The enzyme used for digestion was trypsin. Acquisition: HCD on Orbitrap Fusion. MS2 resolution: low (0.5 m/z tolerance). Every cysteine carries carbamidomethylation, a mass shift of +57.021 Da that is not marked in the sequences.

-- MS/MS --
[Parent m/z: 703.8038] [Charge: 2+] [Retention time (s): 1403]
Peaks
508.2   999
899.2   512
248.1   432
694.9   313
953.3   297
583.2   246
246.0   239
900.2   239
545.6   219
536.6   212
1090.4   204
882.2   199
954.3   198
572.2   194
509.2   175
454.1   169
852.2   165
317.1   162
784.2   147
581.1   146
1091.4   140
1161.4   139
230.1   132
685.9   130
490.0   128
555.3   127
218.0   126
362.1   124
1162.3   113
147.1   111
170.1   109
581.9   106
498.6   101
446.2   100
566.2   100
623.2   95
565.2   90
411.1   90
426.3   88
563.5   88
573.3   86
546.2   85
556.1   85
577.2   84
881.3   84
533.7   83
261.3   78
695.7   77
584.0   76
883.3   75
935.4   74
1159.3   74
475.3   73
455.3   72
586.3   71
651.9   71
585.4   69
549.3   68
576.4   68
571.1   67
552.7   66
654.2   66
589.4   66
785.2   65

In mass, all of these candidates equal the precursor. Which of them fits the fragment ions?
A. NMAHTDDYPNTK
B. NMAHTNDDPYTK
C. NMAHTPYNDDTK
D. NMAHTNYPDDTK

Pick B, NMAHTNDDPYTK. Counting the matched b and y ions gives 16 for A, 20 for B, 15 for C and 14 for D.

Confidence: 99%
Peak assignments:
147.1	y1
248.1	y2
411.1	y3
508.2	y4
623.2	y5
852.2	y7
953.3	y8
1090.4	y9
1161.4	y10
581.1	y10++
246.0	b2
317.1	b3
454.1	b4
555.3	b5
784.2	b7
899.2	b8
498.6	b9++
1159.3	b10
230.1	y2-H2O
935.4	y8-H2O
881.3	b8-H2O
882.2	b8-NH3
218.0	a2
694.9	precursor-H2O++
509.2	y4 isotope
785.2	b7 isotope
883.3	b8-NH3 isotope
900.2	b8 isotope
954.3	y8 isotope
1091.4	y9 isotope
1162.3	y10 isotope